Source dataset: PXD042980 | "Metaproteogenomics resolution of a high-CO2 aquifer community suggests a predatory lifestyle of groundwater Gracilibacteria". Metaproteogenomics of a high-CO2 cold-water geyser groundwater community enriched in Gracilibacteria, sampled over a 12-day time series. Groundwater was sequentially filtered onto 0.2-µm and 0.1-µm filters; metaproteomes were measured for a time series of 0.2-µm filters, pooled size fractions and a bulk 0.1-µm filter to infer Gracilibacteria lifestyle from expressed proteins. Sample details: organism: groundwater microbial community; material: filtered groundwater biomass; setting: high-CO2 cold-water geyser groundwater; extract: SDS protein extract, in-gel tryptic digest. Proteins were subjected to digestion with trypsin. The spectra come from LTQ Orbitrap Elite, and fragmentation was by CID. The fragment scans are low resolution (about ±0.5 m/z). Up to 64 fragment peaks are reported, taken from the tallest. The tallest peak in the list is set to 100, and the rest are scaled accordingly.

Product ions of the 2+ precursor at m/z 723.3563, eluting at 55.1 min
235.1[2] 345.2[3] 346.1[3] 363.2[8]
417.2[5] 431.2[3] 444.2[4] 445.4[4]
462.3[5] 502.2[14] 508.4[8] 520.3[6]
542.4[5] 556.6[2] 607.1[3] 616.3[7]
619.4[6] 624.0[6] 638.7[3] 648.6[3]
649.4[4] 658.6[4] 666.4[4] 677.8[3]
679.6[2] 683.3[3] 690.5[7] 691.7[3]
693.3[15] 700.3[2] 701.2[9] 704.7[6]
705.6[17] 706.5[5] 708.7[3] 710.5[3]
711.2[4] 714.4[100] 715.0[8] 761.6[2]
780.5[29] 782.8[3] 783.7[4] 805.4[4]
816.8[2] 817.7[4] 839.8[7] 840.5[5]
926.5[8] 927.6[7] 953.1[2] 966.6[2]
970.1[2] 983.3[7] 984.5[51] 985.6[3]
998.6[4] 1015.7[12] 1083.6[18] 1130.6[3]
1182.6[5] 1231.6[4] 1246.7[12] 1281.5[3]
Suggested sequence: DVTDPLDAVGNTTK, probability 0.99
Modified residues: none
Formula: C60H100N16O25
Theoretical neutral mass: 1444.7046 Da
Precursor error: -4.5 ppm
Explained intensity: 36%
Bond coverage: 7 of 13
Marked peaks: b4 431.2 | y5-H2O 502.2 | y10 2+ 508.4 | y5 520.3 | y6 619.4 | y7 690.5 | y7 M+1 691.7 | p-H2O 2+ 714.4 | y8 805.4 | b9 926.5 | y10-NH3 998.6 | y10 1015.7 | y11 1130.6 | y12 1231.6 | b13-H2O 1281.5